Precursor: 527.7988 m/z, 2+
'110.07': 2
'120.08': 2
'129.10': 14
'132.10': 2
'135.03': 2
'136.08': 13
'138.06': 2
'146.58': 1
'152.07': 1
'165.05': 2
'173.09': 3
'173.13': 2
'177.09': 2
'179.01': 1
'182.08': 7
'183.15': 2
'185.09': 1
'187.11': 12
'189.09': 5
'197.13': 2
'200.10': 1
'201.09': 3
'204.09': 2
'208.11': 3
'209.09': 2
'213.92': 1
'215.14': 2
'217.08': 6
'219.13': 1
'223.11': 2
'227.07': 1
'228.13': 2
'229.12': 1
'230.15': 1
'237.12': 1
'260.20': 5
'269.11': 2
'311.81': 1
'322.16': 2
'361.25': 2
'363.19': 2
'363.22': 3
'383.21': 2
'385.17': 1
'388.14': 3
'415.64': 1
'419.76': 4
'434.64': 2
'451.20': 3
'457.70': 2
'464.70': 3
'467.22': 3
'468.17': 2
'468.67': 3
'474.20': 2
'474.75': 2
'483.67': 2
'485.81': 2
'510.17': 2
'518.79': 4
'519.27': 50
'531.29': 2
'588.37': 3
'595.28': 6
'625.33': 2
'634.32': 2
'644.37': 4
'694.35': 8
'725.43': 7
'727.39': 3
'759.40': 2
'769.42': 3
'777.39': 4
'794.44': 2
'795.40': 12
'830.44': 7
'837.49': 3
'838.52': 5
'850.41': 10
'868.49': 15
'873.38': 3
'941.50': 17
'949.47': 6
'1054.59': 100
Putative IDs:
  SEIHQVTKI (99%)
Calculated mass: 1053.5819 Da
Mass error: +1.1 ppm
Explained intensity: 40%
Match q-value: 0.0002
From protein: TBC1 domain family member 2A (TBC1D2, Q9BYX2)
Position in protein: 473-481
Species: Homo sapiens
Neutral mass: 1053.583 Da
Residues whose order the peaks leave open: S1-E2
Explained peaks:
110.07,immonium H
132.10,y1
189.09,a2
217.08,b2
260.20,y2
361.25,y3
363.22,y6^2
419.76,y7^2
467.22,b4
518.79,prec-H2O^2
588.37,y5
595.28,b5
694.35,b6
725.43,y6
777.39,b7-H2O
795.40,b7
838.52,y7
1054.59,prec

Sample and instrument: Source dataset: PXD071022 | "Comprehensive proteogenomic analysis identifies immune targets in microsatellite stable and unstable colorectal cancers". The sample is from Homo sapiens. Sample details: material: primary tumor tissue (large intestine); clinical group: mucinous adenocarcinoma; extract: HLA class I peptides (W6/32 immunoprecipitation). The peptides were analyzed without enzymatic digestion. These spectra were measured on Orbitrap Ascend.